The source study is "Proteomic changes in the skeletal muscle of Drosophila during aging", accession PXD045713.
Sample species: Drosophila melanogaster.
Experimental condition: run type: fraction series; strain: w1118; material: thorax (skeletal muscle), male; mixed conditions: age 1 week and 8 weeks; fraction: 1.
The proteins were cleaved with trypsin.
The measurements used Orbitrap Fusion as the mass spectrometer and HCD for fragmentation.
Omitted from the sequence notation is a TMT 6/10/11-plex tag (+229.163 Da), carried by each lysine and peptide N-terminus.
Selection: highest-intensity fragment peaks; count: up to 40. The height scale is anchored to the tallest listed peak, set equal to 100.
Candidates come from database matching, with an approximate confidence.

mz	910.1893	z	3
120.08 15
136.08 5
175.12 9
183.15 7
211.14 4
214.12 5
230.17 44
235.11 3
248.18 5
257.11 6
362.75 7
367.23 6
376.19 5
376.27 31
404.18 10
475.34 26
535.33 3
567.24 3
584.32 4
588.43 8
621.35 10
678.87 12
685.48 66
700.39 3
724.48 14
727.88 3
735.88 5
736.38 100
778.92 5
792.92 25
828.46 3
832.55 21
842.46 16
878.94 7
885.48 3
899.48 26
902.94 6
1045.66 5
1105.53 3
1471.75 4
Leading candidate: HKPTFGDDDIVNVFPIVK
Est. probability: 0.99
Chemical formula: C119[13C]12H205N26[15N]3O33
Monoisotopic mass: 2727.5568 Da
Matched intensity: 83%
Protein match: Protein clueless (clu, A1ZAB5)
Location: 1077-1094
Taxon: Drosophila melanogaster
Neutral mass: 2727.546 Da
Residues the ladder does not order: P3-F5, G6-D7
Fragment annotation:
120.08 immonium F
183.15 int. PI-CO
211.14 int. PI
214.12 int. VN
230.17 tag ion
362.75 b2(2+)
367.23 b1
376.27 y1
475.34 y2
535.33 b5(2+)
588.43 y3
621.35 b7(2+)
678.87 b8(2+)
685.48 y4
724.48 b2
736.38 b9(2+)
792.92 b10(2+)
832.55 y5
842.46 b11(2+)
899.48 b12(2+)
1045.66 y7
1471.75 b9